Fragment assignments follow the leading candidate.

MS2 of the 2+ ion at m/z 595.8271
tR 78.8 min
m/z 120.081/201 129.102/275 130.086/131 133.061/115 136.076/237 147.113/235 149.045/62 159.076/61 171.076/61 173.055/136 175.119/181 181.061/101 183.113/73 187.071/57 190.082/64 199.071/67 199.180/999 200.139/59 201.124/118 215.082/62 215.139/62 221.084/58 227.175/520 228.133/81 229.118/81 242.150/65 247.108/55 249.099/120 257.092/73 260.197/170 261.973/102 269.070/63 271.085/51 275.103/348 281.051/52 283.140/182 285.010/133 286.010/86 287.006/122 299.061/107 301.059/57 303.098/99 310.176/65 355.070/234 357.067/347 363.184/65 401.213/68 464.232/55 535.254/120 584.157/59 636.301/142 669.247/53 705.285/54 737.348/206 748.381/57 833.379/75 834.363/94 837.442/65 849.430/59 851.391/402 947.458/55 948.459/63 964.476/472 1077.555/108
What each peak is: {"147.113": "y1 +K", "260.197": "y2 +L", "535.254": "y4 +C(+57.02)D", "636.301": "y5 +T", "737.348": "y6 +T", "851.391": "y7 +N", "964.476": "y8 +L", "1077.555": "y9 +L", "227.175": "b2 +LL", "129.102": "y1-H2O", "130.086": "y1-NH3", "833.379": "y7-H2O", "834.363": "y7-NH3", "947.458": "y8-NH3", "199.180": "a2", "200.139": "int(LN-CO)", "201.124": "int(DL-CO)", "228.133": "int(LN)", "229.118": "int(DL)", "948.459": "y8-NH3 iso1"}
Ranking:
* LLLNTTC(+57.02)DLK: 0.50
* LLINTTC(+57.02)DLK: 0.50
Mass alone cannot separate the I and L versions.
Precursor neutral mass: 1189.640 Da

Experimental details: The sample is from Homo sapiens. Sample details: strain: MOLM-14; material: cells; genotype: NRAS G12C; extract: multiplexed kinase inhibitor bead enrichment. Digested with trypsin. Note that the data were acquired on Q Exactive HF with HCD fragmentation.